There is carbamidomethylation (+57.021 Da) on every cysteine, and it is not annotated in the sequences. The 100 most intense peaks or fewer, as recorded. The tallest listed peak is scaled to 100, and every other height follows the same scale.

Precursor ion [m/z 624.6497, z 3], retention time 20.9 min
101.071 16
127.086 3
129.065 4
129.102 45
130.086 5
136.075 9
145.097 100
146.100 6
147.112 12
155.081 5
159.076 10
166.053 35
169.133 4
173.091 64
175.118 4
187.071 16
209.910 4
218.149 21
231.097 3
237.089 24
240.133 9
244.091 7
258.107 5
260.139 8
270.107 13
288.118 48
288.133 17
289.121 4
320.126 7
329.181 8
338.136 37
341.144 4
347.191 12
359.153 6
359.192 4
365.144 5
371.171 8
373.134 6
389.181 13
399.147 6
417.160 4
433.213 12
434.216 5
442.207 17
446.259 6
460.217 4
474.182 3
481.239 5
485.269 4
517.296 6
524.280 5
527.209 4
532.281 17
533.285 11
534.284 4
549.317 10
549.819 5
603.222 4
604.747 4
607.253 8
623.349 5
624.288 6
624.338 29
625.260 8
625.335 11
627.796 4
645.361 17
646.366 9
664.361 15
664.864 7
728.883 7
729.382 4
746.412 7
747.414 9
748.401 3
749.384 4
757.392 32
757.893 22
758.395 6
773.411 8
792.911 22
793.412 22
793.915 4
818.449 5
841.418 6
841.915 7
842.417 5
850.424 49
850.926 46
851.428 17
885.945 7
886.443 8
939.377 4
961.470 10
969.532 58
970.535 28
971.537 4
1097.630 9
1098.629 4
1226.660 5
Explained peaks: 101.071 -> immonium Q, 129.065 -> AG internal, 129.102 -> y1-18, 130.086 -> y1-17, 145.097 -> a2, 146.100 -> a2 isotope, 147.112 -> y1, 155.081 -> b2-18, 159.076 -> AD-28 internal, 173.091 -> b2, 187.071 -> AD internal, 218.149 -> y2, 231.097 -> ET internal, 244.091 -> DAG internal, 258.107 -> ADA internal, 270.107 -> b3-18, 288.118 -> b3, 289.121 -> b3 isotope, 329.181 -> y3-18, 341.144 -> b4-18, 347.191 -> y3, 359.153 -> b4, 359.192 -> TEK internal, 373.134 -> DAGE internal, 417.160 -> GETE internal, 446.259 -> y4, 485.269 -> y9^2, 517.296 -> y5, 524.280 -> PVQQA internal, 527.209 -> b6-18, 549.317 -> y10^2, 549.819 -> y10^2 isotope, 623.349 -> PVQQAV internal, 664.361 -> y12^2, 664.864 -> y12^2 isotope, 728.883 -> y13^2, 729.382 -> y13^2 isotope, 757.392 -> y14^2, 757.893 -> y14^2 isotope, 758.395 -> y14^2 2nd isotope, 773.411 -> y7, 792.911 -> y15^2, 793.412 -> y15^2 isotope, 793.915 -> y15^2 2nd isotope, 841.418 -> y16-18^2, 841.915 -> y16-17^2, 842.417 -> y16-17^2 isotope, 850.424 -> y16^2, 850.926 -> y16^2 isotope, 851.428 -> y16^2 2nd isotope, 885.945 -> y17^2, 886.443 -> y17^2 isotope, 969.532 -> y9, 970.535 -> y9 isotope, 971.537 -> y9 2nd isotope, 1097.630 -> y10, 1098.629 -> y10 isotope, 1226.660 -> y11
Candidate peptides:
1. TADAGETEKPVQQAVEAK | 99%
Modified residues: none
Calculated monoisotopic mass: 1870.9272 Da
Mass error: +0.0 ppm
Intensity explained: 68%
Cleavages seen: 15 of 17
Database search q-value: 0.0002
Precursor neutral mass: 1870.927 Da

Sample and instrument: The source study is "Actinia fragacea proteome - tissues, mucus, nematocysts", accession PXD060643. The material is from Actinia fragacea. Sample details: extract: SDT buffer protein extract, trypsin digest. The sample was digested using trypsin. MS used: Q Exactive HF.